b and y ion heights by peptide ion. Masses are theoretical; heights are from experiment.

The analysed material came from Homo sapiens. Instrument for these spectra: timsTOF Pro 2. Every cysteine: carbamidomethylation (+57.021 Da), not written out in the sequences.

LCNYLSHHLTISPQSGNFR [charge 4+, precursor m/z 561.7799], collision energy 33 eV
BEGIN PEAKS
• 247.130[220] "y4 2+"
• 274.122[399] "b2"
• 322.187[497] "y2"
• 388.165[815] "b3"
• 403.201[484] "y7 2+"
• 436.230[394] "y3"
• 446.717[502] "y8 2+"
• 493.252[663] "y4"
• 513.235[367] "b8 2+"
• 551.228[412] "b4"
• 569.777[623] "b9 2+"
• 580.284[542] "y5"
• 620.301[318] "b10 2+"
• 664.312[350] "b5"
• 676.843[479] "b11 2+"
• 708.342[699] "y6"
• 720.359[305] "b12 2+"
• 751.344[354] "b6"
• 768.885[999] "b13 2+"
• 805.395[609] "y7"
• 888.403[260] "b7"
• 892.427[211] "y8"
• 928.974[394] "y16 2+"
• 1025.462[331] "b8"
• 1106.559[188] "y10"
• 1138.546[152] "b9"
END PEAKS

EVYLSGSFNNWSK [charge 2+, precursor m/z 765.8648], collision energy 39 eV
BEGIN PEAKS
• 229.118[316] "b2"
• 234.145[321] "y2"
• 392.182[184] "b3"
• 420.224[158] "y3"
• 505.266[130] "b4"
• 534.267[207] "y4"
• 592.298[328] "b5"
• 648.310[135] "y5"
• 649.319[132] "b6"
• 736.351[230] "b7"
• 795.378[374] "y6"
• 882.410[105] "y7"
• 883.420[128] "b8"
• 939.432[474] "y8"
• 997.463[56] "b9"
• 1026.464[999] "y9"
• 1111.505[179] "b10"
• 1139.548[223] "y10"
• 1302.611[156] "y11"
END PEAKS

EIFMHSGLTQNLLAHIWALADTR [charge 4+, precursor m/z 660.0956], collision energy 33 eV
BEGIN PEAKS
• 276.167[999] "y2"
• 390.202[281] "b3"
• 391.194[295] "y3"
• 401.681[437] "b7 2+"
• 462.231[593] "y4"
• 508.747[149] "b9 2+"
• 541.791[75] "y9 2+"
• 572.776[315] "b10 2+"
• 575.315[244] "y5"
• 577.309[501] "y10 2+"
• 633.851[379] "y11 2+"
• 646.352[610] "y6"
• 658.302[298] "b5"
• 690.393[532] "y12 2+"
• 745.334[396] "b6"
• 747.415[617] "y13 2+"
• 778.401[274] "b14 2+"
• 802.355[315] "b7"
• 811.444[234] "y14 2+"
• 832.431[433] "y7"
• 861.968[200] "y15 2+"
• 903.472[433] "b16 2+"
• 915.439[190] "b8"
• 945.515[237] "y8"
• 947.021[460] "y17 2+"
• 990.537[284] "y18 2+"
• 1016.487[183] "b9"
• 1082.574[156] "y9"
• 1153.611[75] "y10"
• 1266.695[115] "y11"
END PEAKS

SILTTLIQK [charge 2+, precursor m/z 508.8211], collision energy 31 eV
BEGIN PEAKS
• 388.255[201] "y3"
• 501.340[492] "y4"
• 602.387[999] "y5"
• 703.435[378] "y6"
• 816.519[189] "y7"
END PEAKS